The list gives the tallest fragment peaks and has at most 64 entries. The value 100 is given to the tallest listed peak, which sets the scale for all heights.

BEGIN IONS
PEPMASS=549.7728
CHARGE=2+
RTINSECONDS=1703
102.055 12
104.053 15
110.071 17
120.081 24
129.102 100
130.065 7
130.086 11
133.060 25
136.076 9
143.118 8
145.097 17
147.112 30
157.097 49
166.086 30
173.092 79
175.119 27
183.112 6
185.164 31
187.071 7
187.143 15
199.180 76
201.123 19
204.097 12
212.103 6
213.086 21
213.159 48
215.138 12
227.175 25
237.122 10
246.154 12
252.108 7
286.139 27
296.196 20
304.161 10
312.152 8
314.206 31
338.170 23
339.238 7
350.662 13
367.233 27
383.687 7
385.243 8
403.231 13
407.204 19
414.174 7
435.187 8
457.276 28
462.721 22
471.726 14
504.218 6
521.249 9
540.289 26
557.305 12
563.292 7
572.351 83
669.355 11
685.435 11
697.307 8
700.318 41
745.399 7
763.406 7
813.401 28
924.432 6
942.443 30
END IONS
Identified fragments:
- y1+ +R, 175.119
- y2+ +E, 304.161
- y3+ +V, 403.231
- y4+ +H, 540.289
- y5+ +C[Carbamidomethyl], 700.318
- y5++, 350.662
- y6+ +L, 813.401
- y6++, 407.204
- y7+ +E, 942.443
- y7++, 471.726
- b2+ +GV, 157.097
- b3+ +E, 286.139
- a2+, 129.102
- E immonium, 102.055
- H immonium, 110.071
Top hit: GVELC[Carbamidomethyl]HVER, 0.99
Elemental formula: C45H75N15O15S | Precursor error: +2.1 ppm | Share of listed intensity explained: 32% | Bond coverage: 7 of 8 | Order not shown by the fragments: G1-V2

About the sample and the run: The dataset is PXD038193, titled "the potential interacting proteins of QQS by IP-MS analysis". The sample was prepared from Arabidopsis thaliana. Recorded for this sample: material: anthers; time: flower stage 12-15; genotype: QQS overexpression (35S:QQS-GFP); extract: anti-GFP immunoprecipitation. Enzyme used for proteolysis: trypsin. Instrument: LTQ (fragmentation by HCD).